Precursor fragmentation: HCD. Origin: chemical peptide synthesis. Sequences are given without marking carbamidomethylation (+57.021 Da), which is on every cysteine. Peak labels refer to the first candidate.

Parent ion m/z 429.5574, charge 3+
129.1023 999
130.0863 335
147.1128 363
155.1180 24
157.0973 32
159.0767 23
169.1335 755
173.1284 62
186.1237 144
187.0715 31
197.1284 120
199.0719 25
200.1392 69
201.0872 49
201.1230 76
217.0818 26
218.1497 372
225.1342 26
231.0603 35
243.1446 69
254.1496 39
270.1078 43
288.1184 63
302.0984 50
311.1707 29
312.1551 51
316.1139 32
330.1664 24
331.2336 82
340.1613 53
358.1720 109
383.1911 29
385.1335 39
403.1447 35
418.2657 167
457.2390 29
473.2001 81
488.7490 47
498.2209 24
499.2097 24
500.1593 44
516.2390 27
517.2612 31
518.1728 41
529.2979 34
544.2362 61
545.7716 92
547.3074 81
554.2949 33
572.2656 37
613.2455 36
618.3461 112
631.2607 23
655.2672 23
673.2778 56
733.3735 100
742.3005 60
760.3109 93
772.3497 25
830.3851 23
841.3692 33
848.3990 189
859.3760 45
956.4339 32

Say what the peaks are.
y(1) +K (147.1128), y(2) +A (218.1497), y(3) +L (331.2336), y(4) +S (418.2657), y(5) +E (547.3074), y(6) +A (618.3461), y(7) +D (733.3735), y(8) +D (848.3990), y(9)++ +K (488.7490), y(10)++ +G (517.2612), y(11)++ +G (545.7716), b(2) +PV (197.1284), b(3) +G (254.1496), b(4) +G (311.1707), b(6) +KD (554.2949), b(10) (956.4339), y(1)-H2O (129.1023), y(1)-NH3 (130.0863), y(2)-H2O (200.1392), y(2)-NH3 (201.1230), y(5)-H2O (529.2979), y(8)-H2O (830.3851), a(2) (169.1335), internal-VG (157.0973), internal-DA-CO (159.0767), internal-GK (186.1237), internal-DA (187.0715), internal-ES-H2O (199.0719), internal-AE (201.0872), internal-ES (217.0818), internal-DD (231.0603), internal-GGK (243.1446), internal-AES-H2O (270.1078), internal-AES (288.1184), internal-DDA (302.0984), internal-ESL-H2O (312.1551), internal-DAE (316.1139), internal-ESL (330.1664), internal-GGKD (358.1720), internal-DAES (403.1447)

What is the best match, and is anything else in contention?
PVGGKDDAESLAK
Estimated confidence: 99%

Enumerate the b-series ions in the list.
b2, b3, b4, b6 and b10.